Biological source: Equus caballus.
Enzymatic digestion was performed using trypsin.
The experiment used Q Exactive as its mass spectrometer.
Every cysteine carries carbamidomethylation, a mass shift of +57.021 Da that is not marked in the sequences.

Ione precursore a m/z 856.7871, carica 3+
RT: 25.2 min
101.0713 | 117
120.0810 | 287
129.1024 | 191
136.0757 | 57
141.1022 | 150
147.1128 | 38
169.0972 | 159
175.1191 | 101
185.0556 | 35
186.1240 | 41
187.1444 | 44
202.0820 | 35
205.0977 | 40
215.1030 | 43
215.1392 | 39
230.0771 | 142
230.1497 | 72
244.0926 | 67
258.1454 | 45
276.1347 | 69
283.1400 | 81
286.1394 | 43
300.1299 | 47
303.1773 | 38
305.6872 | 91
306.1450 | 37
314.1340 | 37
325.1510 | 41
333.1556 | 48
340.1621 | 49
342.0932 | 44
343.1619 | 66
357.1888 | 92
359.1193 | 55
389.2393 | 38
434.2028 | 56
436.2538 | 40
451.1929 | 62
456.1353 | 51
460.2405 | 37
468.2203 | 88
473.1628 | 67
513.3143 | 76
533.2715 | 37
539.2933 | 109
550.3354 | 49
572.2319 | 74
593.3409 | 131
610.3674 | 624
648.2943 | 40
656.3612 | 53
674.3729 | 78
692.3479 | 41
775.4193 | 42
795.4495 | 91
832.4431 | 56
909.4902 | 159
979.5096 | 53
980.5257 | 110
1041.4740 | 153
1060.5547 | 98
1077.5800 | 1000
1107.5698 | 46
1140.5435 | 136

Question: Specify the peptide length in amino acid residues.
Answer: Number of residues: 24.

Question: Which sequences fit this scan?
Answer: TKTETITGFQVDAVPANGQPPIQR (confident)

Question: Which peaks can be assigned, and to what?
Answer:
imm Q: 101.0713
imm F: 120.0810
internal-PA-CO: 141.1022
internal-PA: 169.0972
y1: 175.1191
internal-TI-CO: 187.1444
internal-GF: 205.0977
internal-VD: 215.1030
internal-TI: 215.1392
b2: 230.1497
internal-FQ: 276.1347
internal-PAN: 283.1400
internal-VDA: 286.1394
internal-NGQ: 300.1299
y2: 303.1773
y5^2: 305.6872
internal-TGF: 306.1450
internal-GFQ: 333.1556
internal-PANG: 340.1621
internal-QVD: 343.1619
internal-TGFQ: 434.2028
internal-QPPI: 436.2538
b4: 460.2405
internal-PANGQ: 468.2203
y4: 513.3143
y10^2: 539.2933
y5-NH3: 593.3409
y5: 610.3674
b6-H2O: 656.3612
b6: 674.3729
b7: 775.4193
y7: 795.4495
b8: 832.4431
y8: 909.4902
b9: 979.5096
y9: 980.5257
y10-NH3: 1060.5547
y10: 1077.5800
b10: 1107.5698
Probable co-eluting peptide: DNENVVGEYSSELEK/2 at m/z 856.39, with y1 147.1128, b2 230.0771, b3 359.1193, y3 389.2393, b4 473.1628, b5 572.2319, y6 692.3479, y9 1041.4740, y10 1140.5435